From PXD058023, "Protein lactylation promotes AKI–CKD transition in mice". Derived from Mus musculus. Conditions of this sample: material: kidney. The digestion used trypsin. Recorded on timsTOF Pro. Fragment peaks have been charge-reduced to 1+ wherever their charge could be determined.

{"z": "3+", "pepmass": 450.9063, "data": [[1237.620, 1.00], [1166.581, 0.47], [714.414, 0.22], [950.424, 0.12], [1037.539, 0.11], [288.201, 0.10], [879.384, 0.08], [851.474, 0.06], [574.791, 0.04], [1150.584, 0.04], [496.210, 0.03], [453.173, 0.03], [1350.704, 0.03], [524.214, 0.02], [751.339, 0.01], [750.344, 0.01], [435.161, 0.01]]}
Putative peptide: IAEGEHPK(hib)DIR
Est. probability: 0.90
Explained intensity: 86% | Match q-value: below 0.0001 | Source protein: Dolichyl-diphosphooligosaccharide--protein glycosyltransferase subunit STT3B (Stt3b, Q3TDQ1) | Position in protein: 678-688 | Taxon: Mus musculus | Measured neutral mass: 1349.697 Da | Stretches of unproven order: G4-E5, P7-D9, I10-R11
Assignments: 288.20 -> y2 | 714.41 -> y5 | 851.47 -> y6 | 1037.54 -> y8 | 1166.58 -> y9 | 1237.62 -> y10 | 574.79 -> y9-H2O^2 | 1350.70 -> precursor | 453.17 -> internal-EGEH